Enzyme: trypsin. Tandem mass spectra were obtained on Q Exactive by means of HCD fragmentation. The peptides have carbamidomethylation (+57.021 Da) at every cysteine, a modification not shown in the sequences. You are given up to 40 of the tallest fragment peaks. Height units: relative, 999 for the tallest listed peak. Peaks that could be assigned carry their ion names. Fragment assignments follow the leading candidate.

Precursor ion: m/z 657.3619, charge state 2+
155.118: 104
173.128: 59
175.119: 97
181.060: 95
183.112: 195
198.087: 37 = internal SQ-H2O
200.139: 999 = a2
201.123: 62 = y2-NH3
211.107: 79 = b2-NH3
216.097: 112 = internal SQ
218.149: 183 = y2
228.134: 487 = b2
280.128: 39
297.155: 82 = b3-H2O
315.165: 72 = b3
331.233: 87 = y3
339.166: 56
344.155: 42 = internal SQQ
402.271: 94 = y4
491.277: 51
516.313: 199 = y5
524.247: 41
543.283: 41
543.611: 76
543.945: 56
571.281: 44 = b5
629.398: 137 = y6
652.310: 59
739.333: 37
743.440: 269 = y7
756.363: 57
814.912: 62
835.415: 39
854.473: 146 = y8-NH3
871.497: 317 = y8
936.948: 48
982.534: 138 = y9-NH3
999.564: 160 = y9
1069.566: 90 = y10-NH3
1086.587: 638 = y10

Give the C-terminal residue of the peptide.
Lysine (K).

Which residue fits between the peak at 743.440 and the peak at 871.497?
The gap equals 128.057 and corresponds to glutamine (Q), which has a residue mass of 128.059.

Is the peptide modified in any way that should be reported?
Nope.

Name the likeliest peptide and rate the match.
NLSQQNLNALAK (very strong, 99%)

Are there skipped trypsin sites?
Zero.

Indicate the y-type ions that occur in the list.
y2, y3, y4, y5, y6, y7, y8, y9 and y10.

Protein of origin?
transketolase (LOC104229284, A0A1U7X152, Nicotiana sylvestris), residues 437 to 448; number of other genes with the same peptide: 2.

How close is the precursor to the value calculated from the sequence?
Calculation gives m/z 657.3622, hence an error of -0.5 ppm.